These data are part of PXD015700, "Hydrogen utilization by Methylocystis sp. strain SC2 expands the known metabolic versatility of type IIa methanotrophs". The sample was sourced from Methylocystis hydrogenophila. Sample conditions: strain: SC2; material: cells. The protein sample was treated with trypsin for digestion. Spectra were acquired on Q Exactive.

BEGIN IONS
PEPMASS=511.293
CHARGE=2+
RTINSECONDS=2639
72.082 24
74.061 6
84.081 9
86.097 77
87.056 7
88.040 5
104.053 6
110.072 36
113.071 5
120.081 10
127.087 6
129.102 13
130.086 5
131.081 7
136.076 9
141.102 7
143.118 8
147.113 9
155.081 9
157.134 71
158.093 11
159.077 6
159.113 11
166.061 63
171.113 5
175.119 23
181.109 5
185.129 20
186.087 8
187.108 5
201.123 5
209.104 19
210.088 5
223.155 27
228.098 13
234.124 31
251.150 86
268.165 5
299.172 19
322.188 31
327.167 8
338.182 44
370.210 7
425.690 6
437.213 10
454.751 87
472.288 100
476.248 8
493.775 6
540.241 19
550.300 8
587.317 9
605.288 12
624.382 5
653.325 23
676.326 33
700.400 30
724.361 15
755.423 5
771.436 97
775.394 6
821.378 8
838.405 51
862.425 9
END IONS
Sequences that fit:
- IHAIDPLSR (99%)
Mods: none; Molecular formula: C45H76N14O13; Calculated monoisotopic mass: 1020.5716 Da; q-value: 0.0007; Neutral mass: 1020.571 Da
Matched peaks: 472.288 y4 | 771.436 y7 | 454.751 y8(2+) | 251.150 b2 | 86.097 immonium L/I | 157.134 int. AI-28 | 110.072 immonium H | 322.188 b3 | 700.400 y6 | 223.155 a2 | 175.119 y1 | 185.129 int. AI | 209.104 int. HA | 158.093 y1-17 | 437.213 int. HAID | 587.317 y5 | 550.300 b5 | 88.040 immonium D | 181.109 int. HA-28 | 201.123 int. LS